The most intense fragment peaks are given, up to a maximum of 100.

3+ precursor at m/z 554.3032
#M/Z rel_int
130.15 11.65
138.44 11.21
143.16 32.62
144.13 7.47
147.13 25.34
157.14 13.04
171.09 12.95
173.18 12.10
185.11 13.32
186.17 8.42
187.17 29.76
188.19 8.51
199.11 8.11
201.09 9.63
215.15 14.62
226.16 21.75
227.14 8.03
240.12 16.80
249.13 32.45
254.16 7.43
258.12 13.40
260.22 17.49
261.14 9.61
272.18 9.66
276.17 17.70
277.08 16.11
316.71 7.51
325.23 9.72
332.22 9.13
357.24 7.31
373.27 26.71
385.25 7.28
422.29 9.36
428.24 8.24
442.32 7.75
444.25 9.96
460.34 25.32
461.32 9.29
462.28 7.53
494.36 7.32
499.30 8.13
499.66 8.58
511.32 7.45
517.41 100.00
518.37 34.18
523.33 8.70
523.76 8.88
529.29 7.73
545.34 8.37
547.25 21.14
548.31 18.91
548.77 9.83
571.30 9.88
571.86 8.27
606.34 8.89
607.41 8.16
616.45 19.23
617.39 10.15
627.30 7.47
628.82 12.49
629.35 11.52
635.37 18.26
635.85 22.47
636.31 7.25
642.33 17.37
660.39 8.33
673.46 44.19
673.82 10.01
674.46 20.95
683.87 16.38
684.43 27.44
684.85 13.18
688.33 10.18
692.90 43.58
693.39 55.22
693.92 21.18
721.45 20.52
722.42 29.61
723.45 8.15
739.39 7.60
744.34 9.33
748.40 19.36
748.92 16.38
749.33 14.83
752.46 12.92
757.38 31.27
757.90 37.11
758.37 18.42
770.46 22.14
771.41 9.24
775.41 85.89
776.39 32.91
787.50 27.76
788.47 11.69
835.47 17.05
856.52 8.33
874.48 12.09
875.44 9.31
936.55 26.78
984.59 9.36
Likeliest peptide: SPFQSIDVNGVGSLIK, probability 0.99
Modified residues: none
Calculated mass: 1659.8832 Da
Precursor mass error: +2.8 ppm
Bonds covered: 13 of 15
Protein: pyruvate, phosphate dikinase (Nmar_0951, A9A2D6)
Location: 808-823
Species: Nitrosopumilus maritimus
Order not fixed by the main ion series: S1-P2, Q4-S5
Assignments:
  130.15 y1-NH3
  147.13 y1
  157.14 a2
  185.11 b2
  260.22 y2
  332.22 b3
  373.27 y3
  385.25 y8-H2O++
  460.34 y4
  461.32 y4 iso1
  499.30 y5-H2O
  517.41 y5
  518.37 y5 iso1
  523.33 b10++
  529.29 b5-H2O
  547.25 b5
  616.45 y6
  617.39 y6 iso1
  642.33 b6-H2O
  660.39 b6
  673.46 y7
  739.39 y14++
  757.38 b7-H2O
  757.90 b15++
  775.41 b7
  776.39 b7 iso1
  787.50 y8 or y15++
  874.48 b8

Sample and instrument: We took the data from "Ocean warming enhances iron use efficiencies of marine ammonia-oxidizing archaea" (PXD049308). Species: Nitrosopumilus maritimus SCM1. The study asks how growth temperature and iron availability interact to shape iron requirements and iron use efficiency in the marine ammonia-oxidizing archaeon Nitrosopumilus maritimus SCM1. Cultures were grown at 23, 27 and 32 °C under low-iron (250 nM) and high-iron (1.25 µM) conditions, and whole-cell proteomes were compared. Recorded for this sample: strain: SCM1; material: whole cells; medium: trace metal clean medium with 1 mM ammonia. For digestion, trypsin was used. For these measurements the instrument was Orbitrap Fusion. MS2 resolution: low (0.5 m/z tolerance).